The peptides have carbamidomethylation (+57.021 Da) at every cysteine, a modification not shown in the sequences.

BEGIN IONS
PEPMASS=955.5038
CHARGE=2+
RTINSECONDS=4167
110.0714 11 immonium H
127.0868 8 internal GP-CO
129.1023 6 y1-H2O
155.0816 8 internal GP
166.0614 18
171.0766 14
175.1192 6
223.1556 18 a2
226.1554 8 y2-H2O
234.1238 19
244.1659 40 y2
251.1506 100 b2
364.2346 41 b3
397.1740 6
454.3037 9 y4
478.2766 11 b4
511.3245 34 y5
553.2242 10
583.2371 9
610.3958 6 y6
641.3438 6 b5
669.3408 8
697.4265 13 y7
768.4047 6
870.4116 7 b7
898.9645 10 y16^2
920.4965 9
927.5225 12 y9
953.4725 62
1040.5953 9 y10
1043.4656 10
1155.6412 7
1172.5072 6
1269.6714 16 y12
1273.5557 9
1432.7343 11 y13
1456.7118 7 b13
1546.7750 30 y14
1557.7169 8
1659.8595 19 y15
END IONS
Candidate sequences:
1. LHINYNN[Deamidated]LTESVGPLPK, fairly high, 90%
2. LHINYN[Deamidated]NLTESVGPLPK, very low, 5%
PTMs: deamidation on N7
Chemical formula: C86H136N22O27
Mass error: -0.8 ppm
Share of listed intensity explained: 68%
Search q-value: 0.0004
From protein: Lumican (Lum, P51885)
Taxon: Mus musculus
Observed mass: 1908.993 Da
Residues whose order the peaks leave open: N6-N7, T9-E10, P14-L15, P16-K17

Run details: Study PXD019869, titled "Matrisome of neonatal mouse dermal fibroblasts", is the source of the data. The sample is from Mus musculus. Conditions of this sample: material: extracellular matrix deposited by neonatal dermal fibroblasts; genotype: wild type; extract: decellularized matrix, urea solubilized, deglycosylated, Lys-C/trypsin digest. Digest: trypsin. Instrument used: LTQ Orbitrap Velos.